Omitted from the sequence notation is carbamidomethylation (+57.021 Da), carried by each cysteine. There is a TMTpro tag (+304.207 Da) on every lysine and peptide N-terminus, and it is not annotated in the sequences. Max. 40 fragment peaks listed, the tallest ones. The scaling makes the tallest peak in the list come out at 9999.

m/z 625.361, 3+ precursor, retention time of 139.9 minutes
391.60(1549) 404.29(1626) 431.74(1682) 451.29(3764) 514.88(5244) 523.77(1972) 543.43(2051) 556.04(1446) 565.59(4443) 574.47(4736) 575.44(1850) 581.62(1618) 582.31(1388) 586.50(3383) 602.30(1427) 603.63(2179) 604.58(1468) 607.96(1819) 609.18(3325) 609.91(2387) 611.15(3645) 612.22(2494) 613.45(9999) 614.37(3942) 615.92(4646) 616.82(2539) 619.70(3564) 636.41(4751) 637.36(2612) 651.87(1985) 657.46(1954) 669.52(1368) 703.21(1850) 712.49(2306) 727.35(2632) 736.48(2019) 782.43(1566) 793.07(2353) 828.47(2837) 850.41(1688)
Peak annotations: y5 = 613.45, y6 +N = 727.35, y7 +T = 828.47, y9(2+) +SI = 514.88, y12(2+) +VPI = 669.52, b3 +MTV = 636.41, b7(2+) = 523.77, b8(2+) +T = 574.47, b13(2+) = 850.41, b8-H2O(2+) = 565.59, y5+i = 614.37, b3+i = 637.36
Best match: MTVPISITNPDLLR [0.90]
Modified residues: only the fixed ones
Molecular formula: C77[13C]7H145N19[15N]2O24S
Calculated mass: 1873.0668 Da
Backbone bonds with an ion: 7 of 13
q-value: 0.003
Stretches of unproven order: M1-T2, P4-I5, S6-I7, P10-L13

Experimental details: Sample source (organism): Homo sapiens. The sample: strain: HEK293A; material: cells; extract: streptavidin pulldown of biotinylated proteins; multiplexed conditions: Galphaq(Q209L)-TurboID, Galphaq(wild type)-TurboID, TurboID-CaaX control. The protein sample was treated with trypsin for digestion. Instrument: Orbitrap Fusion, CID. Low-resolution MS/MS; allow 0.5 m/z on fragment masses.